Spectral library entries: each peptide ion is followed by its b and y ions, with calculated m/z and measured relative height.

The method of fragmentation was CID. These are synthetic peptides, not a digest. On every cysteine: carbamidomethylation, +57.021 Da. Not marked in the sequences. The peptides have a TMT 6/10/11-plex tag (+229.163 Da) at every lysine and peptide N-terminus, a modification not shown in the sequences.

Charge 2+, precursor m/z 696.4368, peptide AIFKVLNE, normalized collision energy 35
[
301.21:14 (b1);
414.29:14 (b2);
459.81:36 (b4^2);
489.79:2 (y6^2);
509.35:56 (b5^2);
561.36:8 (b3);
565.89:75 (b6^2);
622.91:100 (b7^2);
831.51:13 (y5);
918.62:5 (b4);
978.58:28 (y6);
1017.69:5 (b5);
1091.67:17 (y7);
1130.77:2 (b6)
]

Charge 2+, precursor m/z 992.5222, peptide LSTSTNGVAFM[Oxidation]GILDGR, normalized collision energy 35
[
343.25:25 (b1);
430.29:25 (b2);
531.33:50 (b3);
618.37:25 (b4);
719.41:25 (b5);
833.46:50 (b6);
890.48:75 (b7);
924.46:50 (y8);
1060.58:75 (b9);
1151.59:50 (y11);
1207.65:50 (b10);
1641.79:25 (y16);
1752.90:100 (b15)
]

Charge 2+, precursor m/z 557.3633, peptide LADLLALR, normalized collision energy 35
[
175.12:9 (y1);
288.20:1 (y2);
343.25:11 (b1);
359.24:2 (y3);
386.24:1 (y7^2);
414.29:5 (b2);
472.32:3 (y4);
529.32:99 (b3);
585.41:100 (y5);
642.40:16 (b4);
700.44:7 (y6);
755.49:22 (b5);
771.47:19 (y7);
826.52:39 (b6);
939.61:16 (b7)
]

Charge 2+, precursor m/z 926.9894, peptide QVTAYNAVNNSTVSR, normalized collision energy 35
[
358.23:69 (b1);
361.22:3 (y3);
438.73:1 (y8^2);
457.30:43 (b2);
462.27:3 (y4);
474.25:2 (y9^2);
531.27:2 (y10^2);
549.30:9 (y5);
558.34:49 (b3);
629.38:40 (b4);
648.32:2 (y12^2);
663.34:13 (y6);
698.84:4 (y13^2);
748.38:3 (y14^2);
777.38:38 (y7);
792.45:37 (b5);
876.45:27 (y8);
906.49:45 (b6);
947.49:29 (y9);
977.53:39 (b7);
1061.53:53 (y10);
1076.59:40 (b8);
1190.64:17 (b9);
1224.60:66 (y11);
1295.63:53 (y12);
1304.68:9 (b10);
1391.71:5 (b11);
1396.68:100 (y13);
1492.76:5 (b12);
1495.75:65 (y14);
1591.83:6 (b13);
1678.86:13 (b14)
]

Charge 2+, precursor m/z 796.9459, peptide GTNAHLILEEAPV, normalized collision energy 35
[
412.23:7 (b6^2);
468.78:9 (b7^2);
525.32:7 (b8^2);
573.32:2 (b4);
589.84:16 (b9^2);
654.36:47 (b10^2);
689.88:100 (b11^2);
710.38:3 (b5);
738.41:6 (b12^2);
823.46:4 (b6);
936.55:9 (b7);
1049.63:5 (b8);
1178.67:2 (b9);
1307.72:2 (b10);
1378.75:9 (b11)
]

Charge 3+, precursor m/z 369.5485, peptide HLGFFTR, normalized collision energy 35
[
175.12:12 (y1);
184.12:10 (b1^2);
212.12:8 (y3^2);
240.66:28 (b2^2);
269.17:77 (b3^2);
276.17:31 (y2);
285.66:17 (y4^2);
314.17:2 (y5^2);
342.71:31 (b4^2);
416.24:6 (b5^2);
423.24:100 (y3);
466.76:2 (b6^2);
480.31:13 (b2);
537.33:43 (b3);
570.30:77 (y4);
627.32:80 (y5);
684.40:9 (b4);
740.41:3 (y6)
]